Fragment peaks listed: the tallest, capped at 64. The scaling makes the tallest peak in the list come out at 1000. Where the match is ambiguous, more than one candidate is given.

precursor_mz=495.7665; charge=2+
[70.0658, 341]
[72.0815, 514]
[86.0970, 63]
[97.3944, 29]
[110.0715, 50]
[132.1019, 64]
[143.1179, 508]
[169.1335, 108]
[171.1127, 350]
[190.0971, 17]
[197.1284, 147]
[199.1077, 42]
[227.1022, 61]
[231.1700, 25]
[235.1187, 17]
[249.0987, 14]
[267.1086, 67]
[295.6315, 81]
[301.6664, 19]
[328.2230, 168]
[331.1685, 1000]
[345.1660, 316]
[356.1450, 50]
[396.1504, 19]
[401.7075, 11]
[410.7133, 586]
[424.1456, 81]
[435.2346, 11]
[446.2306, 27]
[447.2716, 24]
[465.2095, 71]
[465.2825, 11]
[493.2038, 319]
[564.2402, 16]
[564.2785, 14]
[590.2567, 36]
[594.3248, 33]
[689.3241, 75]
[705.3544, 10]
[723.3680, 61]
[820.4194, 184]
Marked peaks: 132.1019 -> y1, 231.1700 -> y2, 328.2230 -> y3, 465.2825 -> y4, 594.3248 -> y5, 723.3680 -> y6, 820.4194 -> y7, 410.7133 -> y7^2, 446.2306 -> y8^2, 171.1127 -> b2, 447.2716 -> y4-H2O, 705.3544 -> y6-H2O, 401.7075 -> y7-H2O^2, 143.1179 -> a2, 169.1335 -> internal PV-CO, 197.1284 -> internal PV, 199.1077 -> internal PE-CO, 227.1022 -> internal PE, 235.1187 -> internal HP, 249.0987 -> internal EH-H2O, 267.1086 -> internal EH, 356.1450 -> internal PEE, 396.1504 -> internal EEH, 493.2038 -> internal PEEH, 590.2567 -> internal PEEHP, 689.3241 -> internal PEEHPV, 70.0658 -> Imm-P, 72.0815 -> Imm-V, 86.0970 -> Imm-L/I, 110.0715 -> Imm-H
First choice: VAPEEHPVL 0.99
Elemental formula: C45H71N11O14
Share of listed intensity explained: 71%
Cleavages seen: 8 of 8
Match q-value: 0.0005
Neutral mass: 989.518 Da
Termini: one end was not made by the enzyme

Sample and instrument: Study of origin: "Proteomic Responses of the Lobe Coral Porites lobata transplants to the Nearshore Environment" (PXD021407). Sample source (organism): Porites lobata. Recorded for this sample: material: coral fragment; extract: host S9 post-mitochondrial protein fraction, tryptic digest. Proteolysis: trypsin. Mass spectrometer Q Exactive, fragmentation HCD.